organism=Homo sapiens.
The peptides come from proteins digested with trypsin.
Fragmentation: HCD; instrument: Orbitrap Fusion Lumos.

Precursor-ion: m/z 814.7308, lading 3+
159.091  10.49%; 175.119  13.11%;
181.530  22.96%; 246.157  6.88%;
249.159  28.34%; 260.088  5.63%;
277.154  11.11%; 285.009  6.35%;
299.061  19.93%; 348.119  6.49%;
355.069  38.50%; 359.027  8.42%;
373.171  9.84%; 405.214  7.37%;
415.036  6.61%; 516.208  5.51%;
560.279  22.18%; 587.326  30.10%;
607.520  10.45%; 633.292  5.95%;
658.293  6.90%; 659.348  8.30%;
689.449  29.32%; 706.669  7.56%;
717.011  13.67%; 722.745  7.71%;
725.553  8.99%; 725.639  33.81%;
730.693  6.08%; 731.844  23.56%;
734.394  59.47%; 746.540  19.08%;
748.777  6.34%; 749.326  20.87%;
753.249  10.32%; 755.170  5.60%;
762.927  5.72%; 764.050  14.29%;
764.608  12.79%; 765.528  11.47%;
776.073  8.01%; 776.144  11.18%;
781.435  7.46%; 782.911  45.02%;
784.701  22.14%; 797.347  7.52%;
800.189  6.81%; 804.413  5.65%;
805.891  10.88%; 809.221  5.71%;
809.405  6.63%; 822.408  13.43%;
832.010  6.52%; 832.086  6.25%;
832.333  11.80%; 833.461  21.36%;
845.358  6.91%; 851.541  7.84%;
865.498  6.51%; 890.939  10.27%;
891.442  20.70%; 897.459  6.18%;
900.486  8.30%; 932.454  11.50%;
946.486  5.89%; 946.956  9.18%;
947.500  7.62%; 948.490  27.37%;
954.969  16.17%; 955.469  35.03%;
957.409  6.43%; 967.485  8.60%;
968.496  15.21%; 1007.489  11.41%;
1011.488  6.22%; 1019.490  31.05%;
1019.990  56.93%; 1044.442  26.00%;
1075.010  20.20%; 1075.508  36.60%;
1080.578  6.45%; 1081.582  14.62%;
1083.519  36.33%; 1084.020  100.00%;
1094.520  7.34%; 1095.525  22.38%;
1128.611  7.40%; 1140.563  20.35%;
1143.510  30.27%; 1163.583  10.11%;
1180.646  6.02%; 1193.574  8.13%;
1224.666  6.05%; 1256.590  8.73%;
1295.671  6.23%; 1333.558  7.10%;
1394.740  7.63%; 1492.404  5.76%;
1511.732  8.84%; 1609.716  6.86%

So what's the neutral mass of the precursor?
The value is 2441.171 Da, the product of (m/z − 1.00728) and 3.

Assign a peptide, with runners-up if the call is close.
  YLQEQNRPYSSQDVFGNLQR [99%]

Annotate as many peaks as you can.
175.119 (y1); 587.326 (y5); 734.394 (y6); 833.461 (y7); 948.490 (y8); 1163.583 (y10); 890.939 (y15 2+); 954.969 (y16 2+); 1019.490 (y17 2+); 1083.519 (y18 2+); 277.154 (b2); 405.214 (b3); 932.454 (b7); 1609.716 (b13); 1075.010 (y18-NH3 2+); 249.159 (a2); 891.442 (y15 2+ isotope); 955.469 (y16 2+ isotope); 1019.990 (y17 2+ isotope); 1075.508 (y18-NH3 2+ isotope)

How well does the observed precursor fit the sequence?
Using the theoretical m/z of 814.7314, one obtains an error of -0.7 ppm.

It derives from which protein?
Homologous-pairing protein 2 homolog (PSMC3IP, Q9P2W1), residues 19 to 38.